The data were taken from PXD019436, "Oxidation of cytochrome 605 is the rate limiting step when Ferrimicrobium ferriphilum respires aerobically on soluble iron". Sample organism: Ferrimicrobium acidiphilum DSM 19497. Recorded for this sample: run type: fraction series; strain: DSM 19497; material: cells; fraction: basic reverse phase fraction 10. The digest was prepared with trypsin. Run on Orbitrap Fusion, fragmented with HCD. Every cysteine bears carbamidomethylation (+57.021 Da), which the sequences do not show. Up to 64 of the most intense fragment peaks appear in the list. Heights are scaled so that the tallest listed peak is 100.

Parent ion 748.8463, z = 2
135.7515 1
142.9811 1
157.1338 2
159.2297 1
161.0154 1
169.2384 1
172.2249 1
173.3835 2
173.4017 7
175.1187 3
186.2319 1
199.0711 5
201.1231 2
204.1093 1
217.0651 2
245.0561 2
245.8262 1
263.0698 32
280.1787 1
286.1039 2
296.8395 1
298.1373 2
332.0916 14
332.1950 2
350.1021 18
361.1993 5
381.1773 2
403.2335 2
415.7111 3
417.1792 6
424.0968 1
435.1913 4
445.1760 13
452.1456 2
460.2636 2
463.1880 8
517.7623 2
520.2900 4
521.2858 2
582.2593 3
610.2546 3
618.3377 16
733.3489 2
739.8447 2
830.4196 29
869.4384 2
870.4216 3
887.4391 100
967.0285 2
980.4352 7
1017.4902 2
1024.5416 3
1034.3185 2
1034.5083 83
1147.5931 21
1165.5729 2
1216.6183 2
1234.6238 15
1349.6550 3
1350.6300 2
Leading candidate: M[Oxidation]DSLFGPDSAVWR [near certain, 99%]
PTMs: oxidation on M1
Formula: C66H97N17O21S
Monoisotopic mass: 1495.6766 Da
Precursor mass error: +1.0 ppm
Share of listed intensity explained: 87%
Bonds covered: 10 of 12
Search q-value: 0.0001
Protein match: ER-bound oxygenase mpaB/mpaB'/Rubber oxygenase catalytic domain-containing protein (FEAC_25090, A0A0D8FU16)
Taxon: Ferrimicrobium acidiphilum
Residues whose order the peaks leave open: P7-D8, S9-A10
Ions assigned: y1 at 175.1187, y2 at 361.1993, y3 at 460.2636, y5 at 618.3377, y7 at 830.4196, y7²⁺ at 415.7111, y8 at 887.4391, y9 at 1034.5083, y9²⁺ at 517.7623, y10 at 1147.5931, y11 at 1234.6238, y12 at 1349.6550, b2 at 263.0698, b3 at 350.1021, b4 at 463.1880, b5 at 610.2546, y8-H2O at 869.4384, y8-NH3 at 870.4216, y9-NH3 at 1017.4902, y11-H2O at 1216.6183, b2-CH4SO at 199.0711, b2-H2O at 245.0561, b3-CH4SO at 286.1039, b3-H2O at 332.0916, b4-H2O at 445.1760, a4 at 435.1913, a5 at 582.2593, precursor-H2O²⁺ at 739.8447, SL internal at 201.1231, FGPD internal at 417.1792
Likely also present: ALFALSEEDPTFR, 2+, precursor 748.38. Ions: b3 at 332.1950, b4 at 403.2335, y4 at 520.2900, y8 at 980.4352